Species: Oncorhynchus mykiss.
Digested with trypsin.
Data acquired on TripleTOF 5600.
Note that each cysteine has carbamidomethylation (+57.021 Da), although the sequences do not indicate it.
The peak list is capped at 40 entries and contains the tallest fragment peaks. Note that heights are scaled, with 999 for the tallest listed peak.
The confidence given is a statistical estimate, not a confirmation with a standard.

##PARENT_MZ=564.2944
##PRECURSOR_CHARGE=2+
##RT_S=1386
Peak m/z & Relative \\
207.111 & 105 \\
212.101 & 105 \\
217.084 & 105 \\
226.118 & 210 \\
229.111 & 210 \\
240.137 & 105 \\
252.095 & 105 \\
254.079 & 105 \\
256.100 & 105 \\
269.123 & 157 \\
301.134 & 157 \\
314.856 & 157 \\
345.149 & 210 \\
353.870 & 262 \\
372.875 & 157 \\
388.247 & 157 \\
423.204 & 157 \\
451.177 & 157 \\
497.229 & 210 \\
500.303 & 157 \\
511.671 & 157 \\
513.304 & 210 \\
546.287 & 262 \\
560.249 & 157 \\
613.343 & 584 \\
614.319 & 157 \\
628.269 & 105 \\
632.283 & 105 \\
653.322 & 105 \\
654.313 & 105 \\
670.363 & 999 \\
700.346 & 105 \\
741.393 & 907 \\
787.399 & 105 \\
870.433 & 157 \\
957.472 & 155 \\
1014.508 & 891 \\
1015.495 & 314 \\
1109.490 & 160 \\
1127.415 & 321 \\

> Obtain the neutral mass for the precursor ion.
Result 1126.574 Da; calc: (m/z − 1.00728) × 2.

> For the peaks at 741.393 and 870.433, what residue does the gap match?
Peak-to-peak difference 129.040; matches glutamate (E), residue mass 129.043.

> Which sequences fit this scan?
IGSEAGPQNVR [high]

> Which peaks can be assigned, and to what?
y5 613.343, y6 670.363, y7 741.393, y8 870.433, y9 957.472, y10 1014.508, b3-H2O 240.137, b6-H2O 497.229, int PQ 226.118

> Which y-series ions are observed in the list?
y5, y6, y7, y8, y9 and y10.